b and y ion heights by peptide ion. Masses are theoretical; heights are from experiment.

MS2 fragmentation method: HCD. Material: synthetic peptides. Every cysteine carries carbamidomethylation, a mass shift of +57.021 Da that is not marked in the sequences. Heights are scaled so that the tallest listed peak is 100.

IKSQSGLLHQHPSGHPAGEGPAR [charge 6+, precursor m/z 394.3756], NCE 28
(172.108, 30) = y3(2+)|(175.119, 22) = y1|(200.619, 4) = y4(2+)|(242.186, 7) = b2|
(246.156, 100) = y2|(343.209, 28) = y3|(377.696, 17) = y8(2+)|(378.188, 13) = y12(3+)|
(400.230, 18) = y4|(518.252, 7) = y11(2+)|(536.618, 7) = b15(3+)|(549.941, 6) = y16(3+)|
(566.778, 6) = y12(2+)|(586.294, 25) = y6|(601.330, 7) = b6|(615.341, 6) = b11(2+)|
(657.331, 12) = y7|(714.414, 6) = b7|(754.384, 10) = y8

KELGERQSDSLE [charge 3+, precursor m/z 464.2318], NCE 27
(148.060, 89) = y1|(258.145, 2) = b2|(261.145, 5) = y2|(357.201, 1) = b6(2+)|
(371.229, 2) = b3|(421.230, 1) = b7(2+)|(464.746, 4) = b8(2+)|(522.259, 22) = b9(2+)|
(565.775, 100) = b10(2+)|(622.318, 60) = b11(2+)|(713.394, 1) = b6|(928.485, 1) = b8|
(1043.512, 1) = b9|(1130.544, 4) = b10

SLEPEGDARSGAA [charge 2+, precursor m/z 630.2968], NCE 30
(161.092, 3) = y2|(201.123, 46) = b2|(305.146, 1) = y4|(330.166, 10) = b3|
(461.247, 2) = y5|(465.717, 94) = y10(2+)|(530.239, 1) = y11(2+)|(532.284, 19) = y6|
(647.311, 3) = y7|(704.332, 26) = y8|(833.375, 16) = y9|(930.428, 100) = y10|
(1042.480, 3) = b10|(1059.470, 11) = y11

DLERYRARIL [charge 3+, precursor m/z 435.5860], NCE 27
(132.102, 80) = y1|(229.118, 100) = b2|(245.186, 20) = y2|(314.716, 22) = y5(2+)|
(358.161, 22) = b3|(396.248, 65) = y6(2+)|(417.217, 97) = b6(2+)|(472.324, 90) = y4|
(538.820, 54) = y8(2+)

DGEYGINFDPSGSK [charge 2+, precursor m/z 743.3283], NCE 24
(147.113, 3) = y1|(173.056, 16) = b2|(234.145, 4) = y2|(291.166, 6) = y3|
(302.098, 93) = b3|(369.177, 1) = y7(2+)|(378.198, 4) = y4|(426.198, 1) = y8(2+)|
(465.162, 17) = b4|(475.251, 76) = y5|(482.740, 3) = y9(2+)|(511.251, 1) = y10(2+)|
(522.183, 36) = b5|(590.278, 33) = y6|(592.783, 45) = y11(2+)|(635.267, 24) = b6|
(657.304, 2) = y12(2+)|(685.815, 1) = y13(2+)|(737.346, 31) = y7|(749.310, 4) = b7|
(851.389, 100) = y8|(896.378, 6) = b8|(964.473, 22) = y9|(1011.405, 4) = b9|
(1021.495, 75) = y10|(1184.558, 24) = y11|(1195.490, 1) = b11|(1252.512, 1) = b12|
(1313.601, 1) = y12|(1339.544, 1) = b13

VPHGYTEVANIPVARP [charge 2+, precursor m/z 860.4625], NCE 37
(116.071, 5) = y1|(197.128, 9) = b2|(334.187, 22) = b3|(391.209, 11) = b4|
(539.330, 43) = y5|(652.414, 11) = y6|(762.402, 34) = y14(2+)|(766.457, 10) = y7|
(784.362, 7) = b7|(810.928, 10) = y15(2+)|(837.494, 34) = y8|(936.562, 31) = y9|
(1065.605, 21) = y10|(1166.653, 47) = y11|(1329.716, 29) = y12|(1386.738, 100) = y13|
(1523.797, 22) = y14

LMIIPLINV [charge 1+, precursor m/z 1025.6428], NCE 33
(232.129, 8) = y2|(245.132, 100) = b2|(345.213, 11) = y3|(358.216, 52) = b3|
(471.300, 5) = b4|(555.350, 36) = y5|(568.353, 16) = b5

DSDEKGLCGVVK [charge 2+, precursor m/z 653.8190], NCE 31
(147.113, 64) = y1|(203.066, 15) = b2|(246.181, 52) = y2|(318.093, 28) = b3|
(402.271, 16) = y4|(430.755, 14) = y8(2+)|(447.136, 13) = b4|(495.276, 39) = y9(2+)|
(552.790, 28) = y10(2+)|(562.302, 20) = y5|(596.306, 55) = y11(2+)|(732.407, 100) = y7|
(745.336, 10) = b7|(860.502, 35) = y8|(962.388, 21) = b9|(1061.457, 26) = b10|
(1160.525, 19) = b11

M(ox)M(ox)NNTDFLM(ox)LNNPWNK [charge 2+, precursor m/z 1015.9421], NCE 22
(147.113, 3) = y1|(261.156, 19) = y2|(295.078, 25) = b2|(409.121, 10) = b3|
(447.235, 8) = y3|(523.164, 22) = b4|(544.288, 100) = y4|(624.212, 18) = b5|
(658.331, 41) = y5|(739.239, 30) = b6|(772.374, 36) = y6|(868.907, 7) = y14(2+)|
(885.458, 40) = y7|(886.307, 12) = b7|(942.424, 4) = y15(2+)|(999.391, 27) = b8|
(1032.493, 49) = y8|(1145.577, 31) = y9|(1259.510, 19) = b10|(1292.646, 33) = y10|
(1373.553, 21) = b11|(1407.673, 32) = y11|(1487.596, 49) = b12|(1508.720, 21) = y12|
(1622.763, 13) = y13|(1736.806, 21) = y14|(1770.728, 8) = b14

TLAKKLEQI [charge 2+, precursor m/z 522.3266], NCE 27
(132.102, 7) = y1|(215.139, 60) = b2|(260.160, 10) = y2|(286.176, 8) = b3|
(328.229, 2) = b6(2+)|(379.742, 2) = y6(2+)|(389.203, 2) = y3|(392.750, 1) = b7(2+)|
(414.271, 2) = b4|(415.261, 37) = y7(2+)|(456.779, 17) = b8(2+)|(471.803, 19) = y8(2+)|
(502.287, 2) = y4|(542.366, 2) = b5|(630.382, 12) = y5|(655.450, 9) = b6|
(758.477, 22) = y6|(784.493, 18) = b7|(829.514, 100) = y7|(912.551, 4) = b8|
(942.598, 2) = y8